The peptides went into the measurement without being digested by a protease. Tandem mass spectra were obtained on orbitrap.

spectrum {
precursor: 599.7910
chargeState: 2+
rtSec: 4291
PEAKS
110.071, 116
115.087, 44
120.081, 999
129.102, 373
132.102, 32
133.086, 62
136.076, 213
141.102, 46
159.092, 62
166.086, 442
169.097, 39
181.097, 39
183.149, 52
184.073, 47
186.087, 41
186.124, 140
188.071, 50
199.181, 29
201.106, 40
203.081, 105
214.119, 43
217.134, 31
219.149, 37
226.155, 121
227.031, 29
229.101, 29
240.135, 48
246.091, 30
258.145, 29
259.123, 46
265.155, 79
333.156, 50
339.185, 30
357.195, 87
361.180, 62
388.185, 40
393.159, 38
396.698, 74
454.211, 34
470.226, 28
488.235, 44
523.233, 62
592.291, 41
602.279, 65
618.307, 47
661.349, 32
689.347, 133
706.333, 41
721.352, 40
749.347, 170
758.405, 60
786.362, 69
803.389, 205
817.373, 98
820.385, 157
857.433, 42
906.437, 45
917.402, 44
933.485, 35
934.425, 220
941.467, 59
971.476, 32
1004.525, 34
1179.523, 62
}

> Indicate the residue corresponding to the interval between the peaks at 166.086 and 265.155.
The difference is 99.069, which corresponds to valine (V), residue mass 99.068.

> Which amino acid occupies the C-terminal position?
F, phenylalanine.

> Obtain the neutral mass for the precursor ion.
(m/z − 1.00728) × 2 = 1197.567 Da.

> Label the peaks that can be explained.
120.08 = imm(F), 166.09 = y1, 186.09 = int AN, 186.12 = int NV-28, 201.11 = a2, 214.12 = int NV, 226.16 = int PK, 229.10 = b2, 246.09 = int MN, 265.16 = y2, 333.16 = int NFA, 339.19 = b3-18, 357.20 = b3, 393.16 = int MNF, 470.23 = b4-18, 488.24 = b4, 602.28 = b5, 618.31 = int PKMNF, 689.35 = int PKMNFA, 721.35 = a6, 749.35 = b6, 820.39 = b7, 906.44 = a8, 917.40 = b8-17, 934.43 = b8

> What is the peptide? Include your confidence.
MPKMNFANVF
Posterior probability: 99%

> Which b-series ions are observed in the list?
b2, b3, b4, b5, b6, b7 and b8.

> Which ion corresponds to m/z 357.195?
m/z 357.195 is identified as b3, representing the first 3 residues (MPK), charge 1+.